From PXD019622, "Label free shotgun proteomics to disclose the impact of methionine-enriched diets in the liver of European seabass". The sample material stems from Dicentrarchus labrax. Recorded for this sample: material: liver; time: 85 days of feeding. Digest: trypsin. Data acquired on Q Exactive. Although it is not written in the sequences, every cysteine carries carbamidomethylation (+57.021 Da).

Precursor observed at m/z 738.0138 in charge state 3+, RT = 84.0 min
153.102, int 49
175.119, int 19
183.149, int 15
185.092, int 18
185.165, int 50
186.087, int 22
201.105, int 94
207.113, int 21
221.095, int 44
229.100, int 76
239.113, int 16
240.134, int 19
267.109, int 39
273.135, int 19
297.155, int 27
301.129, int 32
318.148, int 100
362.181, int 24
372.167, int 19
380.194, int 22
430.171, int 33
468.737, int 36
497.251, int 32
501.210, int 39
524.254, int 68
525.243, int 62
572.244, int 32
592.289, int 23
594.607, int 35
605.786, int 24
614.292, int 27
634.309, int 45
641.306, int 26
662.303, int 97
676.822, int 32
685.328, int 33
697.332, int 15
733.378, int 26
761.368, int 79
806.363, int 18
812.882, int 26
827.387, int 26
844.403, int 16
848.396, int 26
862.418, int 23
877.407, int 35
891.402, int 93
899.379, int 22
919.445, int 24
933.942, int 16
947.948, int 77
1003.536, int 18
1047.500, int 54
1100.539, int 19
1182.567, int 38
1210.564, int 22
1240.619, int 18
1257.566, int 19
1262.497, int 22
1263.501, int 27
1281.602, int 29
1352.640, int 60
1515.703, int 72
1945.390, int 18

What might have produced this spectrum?
(pyro)-QIYHHVTGQYAAYHELPMA
Estimated confidence: high, 99%
Could also be: none

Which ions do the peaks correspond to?
186.087 int GQ
201.105 int PM-28
207.113 b2-18
221.095 y2
229.100 int PM
239.113 int HE-28
267.109 int HE
273.135 int YH-28
301.129 int YH
318.148 y3
362.181 int HEL-18
372.167 int AYH
380.194 int HEL
430.171 int YHE
497.251 a4
501.210 int AYHE
524.254 b9^2
525.243 b4
605.786 b10^2
634.309 a5
641.306 b11^2
662.303 b5
676.822 b12^2
697.332 y6
733.378 a6
761.368 b6
844.403 y15^2
862.418 b7
891.402 b15^2
919.445 b8
947.948 b16^2
1047.500 b9
1182.567 a10
1210.564 b10
1281.602 b11
1352.640 b12
1515.703 b13